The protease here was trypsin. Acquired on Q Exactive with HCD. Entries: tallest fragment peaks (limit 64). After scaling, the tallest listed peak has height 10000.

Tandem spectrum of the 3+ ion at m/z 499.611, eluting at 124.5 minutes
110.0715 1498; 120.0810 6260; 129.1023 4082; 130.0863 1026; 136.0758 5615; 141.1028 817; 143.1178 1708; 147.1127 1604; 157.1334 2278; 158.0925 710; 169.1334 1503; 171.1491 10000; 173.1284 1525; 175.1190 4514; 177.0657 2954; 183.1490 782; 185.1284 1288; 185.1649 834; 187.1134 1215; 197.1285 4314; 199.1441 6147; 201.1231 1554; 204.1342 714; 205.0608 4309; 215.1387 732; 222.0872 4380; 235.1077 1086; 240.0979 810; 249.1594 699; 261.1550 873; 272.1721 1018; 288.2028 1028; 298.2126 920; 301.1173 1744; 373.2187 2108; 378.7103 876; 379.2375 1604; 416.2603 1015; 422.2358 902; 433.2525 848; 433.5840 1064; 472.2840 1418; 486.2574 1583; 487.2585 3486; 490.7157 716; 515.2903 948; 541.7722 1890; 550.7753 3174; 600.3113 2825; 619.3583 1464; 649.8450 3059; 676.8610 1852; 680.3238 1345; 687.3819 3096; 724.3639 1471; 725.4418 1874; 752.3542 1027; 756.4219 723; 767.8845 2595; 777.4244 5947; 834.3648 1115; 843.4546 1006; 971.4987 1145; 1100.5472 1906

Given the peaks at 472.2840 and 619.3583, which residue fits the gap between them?
It works out to 147.0743, which fits phenylalanine (F) (residue mass 147.0684).

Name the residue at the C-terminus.
It is arginine (R).

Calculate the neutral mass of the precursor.
Neutral mass = 3 × (m/z − 1.00728) = 1495.811 Da.

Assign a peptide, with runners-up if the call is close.
VVVVEGASHFSPIR, very high, 99%

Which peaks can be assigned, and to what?
immonium H: 110.0715
immonium F: 120.0810
y_1-NH3: 158.0925
a_2: 171.1491
y_1: 175.1190
b_2: 199.1441
y_2: 288.2028
b_3: 298.2126
y_6++: 378.7103
y_4: 472.2840
y_9++: 486.2574
y_10-H2O++: 541.7722
y_10++: 550.7753
y_11++: 600.3113
y_5: 619.3583
y_12++: 649.8450
y_6: 756.4219
y_7: 843.4546
y_9: 971.4987
y_10: 1100.5472

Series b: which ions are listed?
b2 and b3.

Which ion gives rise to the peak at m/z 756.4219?
m/z 756.4219 corresponds to y_6, i.e. the last 6 residues (HFSPIR), charge 1+.

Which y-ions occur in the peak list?
y1, y2, y4, y5, y6, y7, y9, y10, y11 and y12.